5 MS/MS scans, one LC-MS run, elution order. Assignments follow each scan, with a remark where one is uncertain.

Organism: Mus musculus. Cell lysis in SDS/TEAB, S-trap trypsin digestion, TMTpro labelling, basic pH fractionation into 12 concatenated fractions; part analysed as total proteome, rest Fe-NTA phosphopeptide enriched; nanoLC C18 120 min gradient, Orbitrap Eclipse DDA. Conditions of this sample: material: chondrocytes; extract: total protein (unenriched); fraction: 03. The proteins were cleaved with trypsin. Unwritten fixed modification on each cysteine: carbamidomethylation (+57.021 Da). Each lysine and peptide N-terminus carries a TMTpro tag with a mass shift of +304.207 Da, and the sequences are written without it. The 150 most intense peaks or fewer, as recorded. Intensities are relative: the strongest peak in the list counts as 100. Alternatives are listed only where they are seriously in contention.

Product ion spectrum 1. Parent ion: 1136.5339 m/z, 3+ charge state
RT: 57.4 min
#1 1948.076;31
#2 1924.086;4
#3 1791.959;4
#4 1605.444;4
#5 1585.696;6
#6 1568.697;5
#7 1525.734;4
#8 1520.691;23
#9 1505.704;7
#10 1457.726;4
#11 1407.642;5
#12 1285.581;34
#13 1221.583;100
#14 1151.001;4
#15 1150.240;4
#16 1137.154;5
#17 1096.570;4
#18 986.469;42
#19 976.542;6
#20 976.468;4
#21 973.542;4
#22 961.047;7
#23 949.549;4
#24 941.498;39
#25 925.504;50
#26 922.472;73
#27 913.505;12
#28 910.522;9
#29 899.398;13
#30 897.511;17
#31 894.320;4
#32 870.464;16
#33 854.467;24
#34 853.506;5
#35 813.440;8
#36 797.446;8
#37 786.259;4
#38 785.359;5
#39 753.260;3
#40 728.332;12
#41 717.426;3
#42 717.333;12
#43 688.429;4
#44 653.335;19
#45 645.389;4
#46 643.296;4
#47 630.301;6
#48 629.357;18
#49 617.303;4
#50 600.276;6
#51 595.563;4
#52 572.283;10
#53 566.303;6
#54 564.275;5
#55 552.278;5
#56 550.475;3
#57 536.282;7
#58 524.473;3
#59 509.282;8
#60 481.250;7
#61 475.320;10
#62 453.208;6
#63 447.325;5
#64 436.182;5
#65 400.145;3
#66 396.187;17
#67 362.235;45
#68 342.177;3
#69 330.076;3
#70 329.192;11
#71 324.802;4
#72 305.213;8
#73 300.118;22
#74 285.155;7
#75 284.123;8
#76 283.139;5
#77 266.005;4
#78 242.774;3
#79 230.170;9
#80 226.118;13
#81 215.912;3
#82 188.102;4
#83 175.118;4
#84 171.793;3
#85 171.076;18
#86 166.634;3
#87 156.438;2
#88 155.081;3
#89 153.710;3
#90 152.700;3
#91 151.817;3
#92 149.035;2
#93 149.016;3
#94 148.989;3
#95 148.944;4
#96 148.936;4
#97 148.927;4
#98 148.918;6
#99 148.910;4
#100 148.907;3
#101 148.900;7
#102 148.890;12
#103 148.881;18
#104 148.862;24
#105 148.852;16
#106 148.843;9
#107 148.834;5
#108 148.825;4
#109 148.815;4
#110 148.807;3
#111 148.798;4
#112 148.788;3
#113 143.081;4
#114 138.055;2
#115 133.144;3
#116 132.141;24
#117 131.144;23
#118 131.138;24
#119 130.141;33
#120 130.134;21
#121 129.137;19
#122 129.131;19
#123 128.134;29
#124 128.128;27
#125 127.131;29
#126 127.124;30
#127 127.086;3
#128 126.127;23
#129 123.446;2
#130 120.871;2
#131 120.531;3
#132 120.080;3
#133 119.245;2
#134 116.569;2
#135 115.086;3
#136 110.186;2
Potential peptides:
* GPP(ox)GPAGAP(ox)GP(ox)QGFQGNPGEP(ox)GEP(ox)GVSGP(ox)MGPR (doubtful)
* GP(ox)PGPAGAP(ox)GP(ox)QGFQGNPGEP(ox)GEP(ox)GVSGPM(ox)GPR (doubtful)
Ions assigned (best match):
175.118 → y1
329.192 → y3
630.301 → y6
717.333 → y7
986.469 → y10
1285.581 → y13
643.296 → y13++
1568.697 → y16
362.235 → b1
629.357 → b4
797.446 → b6
854.467 → b7
925.504 → b8
897.511 → a8
226.118 → int. GPA
283.139 → int. GPAG
284.123 → int. P(ox)GP(ox)
300.118 → int. GEP(ox)
396.187 → int. P(ox)GPAG
120.080 → imm. F
305.213 → whole tag
126.127 → reporter
127.124 → reporter
127.131 → reporter
128.128 → reporter
128.134 → reporter
129.131 → reporter
129.137 → reporter
130.134 → reporter
130.141 → reporter
131.138 → reporter
131.144 → reporter
132.141 → reporter
133.144 → reporter

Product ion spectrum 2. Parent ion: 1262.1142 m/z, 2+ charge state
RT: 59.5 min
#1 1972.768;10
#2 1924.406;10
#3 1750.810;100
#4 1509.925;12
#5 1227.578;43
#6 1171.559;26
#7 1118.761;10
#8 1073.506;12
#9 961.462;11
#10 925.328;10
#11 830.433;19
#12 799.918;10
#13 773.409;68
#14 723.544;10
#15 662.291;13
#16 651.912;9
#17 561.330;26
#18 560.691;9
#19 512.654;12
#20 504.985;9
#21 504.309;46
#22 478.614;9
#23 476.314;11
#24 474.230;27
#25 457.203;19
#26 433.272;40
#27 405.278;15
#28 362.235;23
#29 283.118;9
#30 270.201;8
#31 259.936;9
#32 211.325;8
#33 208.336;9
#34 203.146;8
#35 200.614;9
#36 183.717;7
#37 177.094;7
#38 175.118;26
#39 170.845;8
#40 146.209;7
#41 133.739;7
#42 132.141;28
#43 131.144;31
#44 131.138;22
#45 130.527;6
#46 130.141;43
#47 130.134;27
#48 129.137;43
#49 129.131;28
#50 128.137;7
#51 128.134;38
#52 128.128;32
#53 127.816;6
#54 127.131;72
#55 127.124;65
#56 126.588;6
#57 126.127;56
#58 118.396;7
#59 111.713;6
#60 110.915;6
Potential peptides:
* GAAGPDGPP(ox)GAQGPP(ox)GLQGMP(ox)GER (doubtful)
Ions assigned:
175.118 → y1
474.230 → y4
662.291 → y6
1073.506 → y10
1227.578 → y12
1750.810 → y18
362.235 → b1
433.272 → b2
504.309 → b3
561.330 → b4
773.409 → b6
830.433 → b7
457.203 → y4-NH3
405.278 → a2
476.314 → a3
126.127 → reporter
127.124 → reporter
127.131 → reporter
128.128 → reporter
128.134 → reporter
128.137 → reporter
129.131 → reporter
129.137 → reporter
130.134 → reporter
130.141 → reporter
131.138 → reporter
131.144 → reporter
132.141 → reporter

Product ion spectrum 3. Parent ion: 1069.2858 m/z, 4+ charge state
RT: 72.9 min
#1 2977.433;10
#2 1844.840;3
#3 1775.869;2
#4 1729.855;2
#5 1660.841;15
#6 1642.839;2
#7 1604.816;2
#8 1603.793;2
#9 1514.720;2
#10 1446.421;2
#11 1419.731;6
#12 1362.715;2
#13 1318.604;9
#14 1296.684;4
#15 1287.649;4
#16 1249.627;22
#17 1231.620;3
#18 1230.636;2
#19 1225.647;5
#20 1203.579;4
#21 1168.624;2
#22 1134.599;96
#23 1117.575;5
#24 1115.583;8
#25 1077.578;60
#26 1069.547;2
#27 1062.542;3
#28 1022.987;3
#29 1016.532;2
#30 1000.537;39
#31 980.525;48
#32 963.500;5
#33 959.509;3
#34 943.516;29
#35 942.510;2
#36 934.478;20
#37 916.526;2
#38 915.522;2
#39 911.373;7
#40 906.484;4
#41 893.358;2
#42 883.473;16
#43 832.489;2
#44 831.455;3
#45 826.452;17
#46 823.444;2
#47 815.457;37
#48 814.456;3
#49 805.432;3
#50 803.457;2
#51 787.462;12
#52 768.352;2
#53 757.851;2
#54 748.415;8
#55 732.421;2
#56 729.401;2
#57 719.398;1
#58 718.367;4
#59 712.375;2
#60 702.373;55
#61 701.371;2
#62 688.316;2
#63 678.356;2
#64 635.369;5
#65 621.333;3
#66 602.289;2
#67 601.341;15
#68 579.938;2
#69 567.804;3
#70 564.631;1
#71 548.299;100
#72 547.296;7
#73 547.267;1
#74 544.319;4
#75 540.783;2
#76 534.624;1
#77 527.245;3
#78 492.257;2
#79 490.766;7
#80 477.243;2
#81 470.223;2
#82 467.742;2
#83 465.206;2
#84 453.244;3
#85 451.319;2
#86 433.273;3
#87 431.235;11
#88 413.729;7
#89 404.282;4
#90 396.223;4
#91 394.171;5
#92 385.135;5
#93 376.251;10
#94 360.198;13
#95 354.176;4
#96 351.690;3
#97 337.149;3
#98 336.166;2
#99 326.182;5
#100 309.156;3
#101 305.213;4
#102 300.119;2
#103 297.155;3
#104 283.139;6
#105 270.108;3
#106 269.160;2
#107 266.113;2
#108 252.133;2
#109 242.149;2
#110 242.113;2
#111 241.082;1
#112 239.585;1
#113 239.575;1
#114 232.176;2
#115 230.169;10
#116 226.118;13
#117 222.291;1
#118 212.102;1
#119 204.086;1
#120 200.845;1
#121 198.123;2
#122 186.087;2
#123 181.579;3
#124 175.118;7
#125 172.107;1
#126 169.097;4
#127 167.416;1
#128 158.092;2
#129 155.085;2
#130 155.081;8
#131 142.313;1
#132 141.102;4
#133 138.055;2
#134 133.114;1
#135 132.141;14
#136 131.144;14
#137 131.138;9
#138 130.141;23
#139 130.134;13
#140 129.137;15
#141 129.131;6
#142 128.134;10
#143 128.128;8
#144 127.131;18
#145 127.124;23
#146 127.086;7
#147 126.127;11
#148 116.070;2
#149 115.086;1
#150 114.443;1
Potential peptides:
* AGDPGLQGPAGAP(ox)GEKGEP(ox)GDDGPSGLDGPPGPQGLAGQR (tentative)
Ions assigned:
175.118 → y1
360.198 → y3
431.235 → y4
544.319 → y5
601.341 → y6
729.401 → y7
826.452 → y8
413.729 → y8++
883.473 → y9
980.525 → y10
490.766 → y10++
1077.578 → y11
1134.599 → y12
567.804 → y12++
1249.627 → y13
1362.715 → y14
1419.731 → y15
1660.841 → y18
1775.869 → y19
376.251 → b1
433.273 → b2
548.299 → b3
702.373 → b5
815.457 → b6
943.516 → b7
1000.537 → b8
1168.624 → b10
1225.647 → b11
1296.684 → b12
158.092 → y1-NH3
712.375 → y7-NH3
963.500 → y10-NH3
1117.575 → y12-NH3
1231.620 → y13-H2O
701.371 → y15-H2O++
1642.839 → y18-H2O
787.462 → a6
915.522 → a7
127.086 → int. PG-CO
141.102 → int. PA-CO
155.081 → int. PG
169.097 → int. PA
186.087 → int. QG
198.123 → int. PQ-CO
226.118 → int. PQ
242.113 → int. GAP(ox)
242.149 → int. LQ
252.133 → int. GPP
270.108 → int. GDP
283.139 → int. QGP
297.155 → int. PAGA
300.119 → int. P(ox)GE
309.156 → int. GPPG
354.176 → int. QGPA
385.135 → int. DDGP
396.223 → int. PGLQ
453.244 → int. PGLQG
470.223 → int. PSGLD
477.243 → int. PPGPQ
527.245 → int. PSGLDG
732.421 → int. P(ox)GEK
748.415 → int. EKGE
305.213 → whole tag
126.127 → reporter
127.124 → reporter
127.131 → reporter
128.128 → reporter
128.134 → reporter
129.131 → reporter
129.137 → reporter
130.134 → reporter
130.141 → reporter
131.138 → reporter
131.144 → reporter
132.141 → reporter
916.526 → a7 isotope

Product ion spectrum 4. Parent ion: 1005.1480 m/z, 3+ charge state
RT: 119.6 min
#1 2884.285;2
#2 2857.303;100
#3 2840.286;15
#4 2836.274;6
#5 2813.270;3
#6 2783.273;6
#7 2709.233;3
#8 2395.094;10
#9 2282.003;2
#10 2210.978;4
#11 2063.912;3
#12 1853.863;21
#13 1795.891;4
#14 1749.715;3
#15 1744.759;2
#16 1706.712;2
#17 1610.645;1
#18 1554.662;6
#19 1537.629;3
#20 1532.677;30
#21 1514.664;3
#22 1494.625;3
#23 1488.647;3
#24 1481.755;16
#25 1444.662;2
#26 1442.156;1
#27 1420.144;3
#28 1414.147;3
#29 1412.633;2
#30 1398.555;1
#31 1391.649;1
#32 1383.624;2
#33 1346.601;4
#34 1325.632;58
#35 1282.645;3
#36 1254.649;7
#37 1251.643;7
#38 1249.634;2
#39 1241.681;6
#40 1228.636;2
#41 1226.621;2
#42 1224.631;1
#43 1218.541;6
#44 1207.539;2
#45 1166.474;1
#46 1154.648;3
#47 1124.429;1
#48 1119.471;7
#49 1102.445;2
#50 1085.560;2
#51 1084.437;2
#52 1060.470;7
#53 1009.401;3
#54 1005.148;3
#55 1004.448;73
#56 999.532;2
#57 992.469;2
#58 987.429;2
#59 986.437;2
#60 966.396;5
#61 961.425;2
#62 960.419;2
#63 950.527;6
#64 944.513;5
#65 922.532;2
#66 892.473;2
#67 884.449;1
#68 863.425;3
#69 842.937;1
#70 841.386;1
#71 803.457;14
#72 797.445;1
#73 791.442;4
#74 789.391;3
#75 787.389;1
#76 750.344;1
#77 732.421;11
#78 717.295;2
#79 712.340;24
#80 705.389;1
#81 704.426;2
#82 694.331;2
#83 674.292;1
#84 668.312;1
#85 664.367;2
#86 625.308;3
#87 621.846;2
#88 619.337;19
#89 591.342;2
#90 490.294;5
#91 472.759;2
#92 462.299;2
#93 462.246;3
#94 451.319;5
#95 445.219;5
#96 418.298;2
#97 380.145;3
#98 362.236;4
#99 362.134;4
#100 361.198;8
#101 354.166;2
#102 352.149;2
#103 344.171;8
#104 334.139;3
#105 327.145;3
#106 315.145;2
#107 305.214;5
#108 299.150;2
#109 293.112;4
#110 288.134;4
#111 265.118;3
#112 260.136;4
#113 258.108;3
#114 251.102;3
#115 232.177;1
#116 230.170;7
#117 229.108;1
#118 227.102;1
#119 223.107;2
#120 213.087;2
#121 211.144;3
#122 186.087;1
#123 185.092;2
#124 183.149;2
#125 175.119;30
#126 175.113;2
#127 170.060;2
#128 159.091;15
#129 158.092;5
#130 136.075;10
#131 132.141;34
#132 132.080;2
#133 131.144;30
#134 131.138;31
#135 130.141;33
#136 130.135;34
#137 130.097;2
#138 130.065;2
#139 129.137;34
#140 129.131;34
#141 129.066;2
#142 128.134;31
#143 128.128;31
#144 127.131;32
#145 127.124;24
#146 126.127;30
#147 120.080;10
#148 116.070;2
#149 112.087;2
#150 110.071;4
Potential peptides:
* GQELAFPLSPDWQVDYESYTWR with a sodium ion in place of a proton (+21.982 Da); the site is not settled (fairly confident)
Ions assigned:
175.119 → y1
361.198 → y2
462.246 → y3
625.308 → y4
712.340 → y5
841.386 → y6
1119.471 → y8
1218.541 → y9
1346.601 → y10
1532.677 → y11
2063.912 → y16
2210.978 → y17
2282.003 → y18
2395.094 → y19
362.236 → b1
490.294 → b2
619.337 → b3
732.421 → b4
803.457 → b5
950.527 → b6
1481.755 → b11
1795.891 → b13
158.092 → y1-NH3
344.171 → y2-NH3
445.219 → y3-NH3
694.331 → y5-H2O
986.437 → y7-H2O
1102.445 → y8-NH3
1514.664 → y11-H2O
1749.715 → y13-NH3
462.299 → a2
591.342 → a3
704.426 → a4
922.532 → a6
1005.148 → parent+++
183.149 → int. PL-CO
185.092 → int. SP
211.144 → int. PL
223.107 → int. SY-CO
251.102 → int. SY
258.108 → int. QE
265.118 → int. YT
288.134 → int. TW
293.112 → int. YE
315.145 → int. WQ
334.139 → int. SYT-H2O
352.149 → int. SYT
362.134 → int. YES-H2O
380.145 → int. YES
112.087 → imm. R-NH3
120.080 → imm. F
136.075 → imm. Y
159.091 → imm. W
305.214 → whole tag
126.127 → reporter
127.124 → reporter
127.131 → reporter
128.128 → reporter
128.134 → reporter
129.131 → reporter
129.137 → reporter
130.135 → reporter
130.141 → reporter
131.138 → reporter
131.144 → reporter
132.141 → reporter

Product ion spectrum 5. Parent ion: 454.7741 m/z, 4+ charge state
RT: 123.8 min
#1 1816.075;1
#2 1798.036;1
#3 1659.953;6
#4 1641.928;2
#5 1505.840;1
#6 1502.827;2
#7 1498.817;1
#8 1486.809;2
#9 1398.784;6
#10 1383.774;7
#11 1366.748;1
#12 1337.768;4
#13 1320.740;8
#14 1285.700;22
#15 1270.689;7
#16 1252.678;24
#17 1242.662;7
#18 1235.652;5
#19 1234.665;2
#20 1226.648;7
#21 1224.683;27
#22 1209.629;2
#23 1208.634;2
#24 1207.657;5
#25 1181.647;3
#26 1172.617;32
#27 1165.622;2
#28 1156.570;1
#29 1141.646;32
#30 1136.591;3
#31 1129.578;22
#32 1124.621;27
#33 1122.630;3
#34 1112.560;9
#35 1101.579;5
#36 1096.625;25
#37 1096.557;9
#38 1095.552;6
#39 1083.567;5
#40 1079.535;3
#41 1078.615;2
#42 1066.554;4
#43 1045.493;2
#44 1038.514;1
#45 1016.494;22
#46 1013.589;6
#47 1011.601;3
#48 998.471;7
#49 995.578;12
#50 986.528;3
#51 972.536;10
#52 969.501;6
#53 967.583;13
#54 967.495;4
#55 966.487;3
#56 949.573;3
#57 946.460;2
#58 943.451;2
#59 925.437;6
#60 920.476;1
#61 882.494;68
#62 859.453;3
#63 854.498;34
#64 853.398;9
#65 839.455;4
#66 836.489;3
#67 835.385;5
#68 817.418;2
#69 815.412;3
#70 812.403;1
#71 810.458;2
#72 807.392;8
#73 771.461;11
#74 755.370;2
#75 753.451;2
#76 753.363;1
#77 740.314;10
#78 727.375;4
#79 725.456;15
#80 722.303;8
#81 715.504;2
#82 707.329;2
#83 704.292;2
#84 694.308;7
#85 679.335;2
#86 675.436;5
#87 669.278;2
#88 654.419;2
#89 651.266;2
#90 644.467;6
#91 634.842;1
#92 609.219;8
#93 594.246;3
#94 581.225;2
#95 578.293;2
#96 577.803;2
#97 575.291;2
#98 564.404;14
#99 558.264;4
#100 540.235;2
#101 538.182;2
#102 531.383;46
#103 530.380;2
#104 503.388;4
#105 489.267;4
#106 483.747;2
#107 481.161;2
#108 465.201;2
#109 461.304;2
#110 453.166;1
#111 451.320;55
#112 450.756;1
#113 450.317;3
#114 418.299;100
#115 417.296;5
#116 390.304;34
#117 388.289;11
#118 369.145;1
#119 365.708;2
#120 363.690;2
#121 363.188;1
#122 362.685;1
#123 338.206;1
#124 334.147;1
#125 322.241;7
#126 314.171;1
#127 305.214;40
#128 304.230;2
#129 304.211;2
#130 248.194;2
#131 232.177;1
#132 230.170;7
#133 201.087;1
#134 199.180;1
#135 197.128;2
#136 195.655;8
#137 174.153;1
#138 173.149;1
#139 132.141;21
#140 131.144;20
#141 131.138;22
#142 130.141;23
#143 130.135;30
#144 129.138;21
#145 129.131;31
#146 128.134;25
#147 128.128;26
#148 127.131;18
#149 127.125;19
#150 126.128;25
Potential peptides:
* ILLAELEQLK, carrying a calcium ion in place of two protons (+37.947 Da) at an undetermined site (fairly confident)
Ions assigned:
451.320 → y1
564.404 → y2
1101.579 → y6
1172.617 → y7
1285.700 → y8
1398.784 → y9
418.299 → b1
531.383 → b2
644.467 → b3
715.504 → b4
882.494 → b5
995.578 → b6
1124.621 → b7
1252.678 → b8
675.436 → y3-NH3
1083.567 → y6-H2O
577.803 → y7-H2O++
578.293 → y7-NH3++
634.842 → y8-NH3++
1234.665 → b8-H2O
1235.652 → b8-NH3
390.304 → a1
503.388 → a2
854.498 → a5
967.583 → a6
1096.625 → a7
1224.683 → a8
1816.075 → parent
465.201 → int. LLAE(ca)
481.161 → int. AE(ca)LE
538.182 → int. E(ca)LEQ
305.214 → whole tag
126.128 → reporter
127.125 → reporter
127.131 → reporter
128.128 → reporter
128.134 → reporter
129.131 → reporter
129.138 → reporter
130.135 → reporter
130.141 → reporter
131.138 → reporter
131.144 → reporter
132.141 → reporter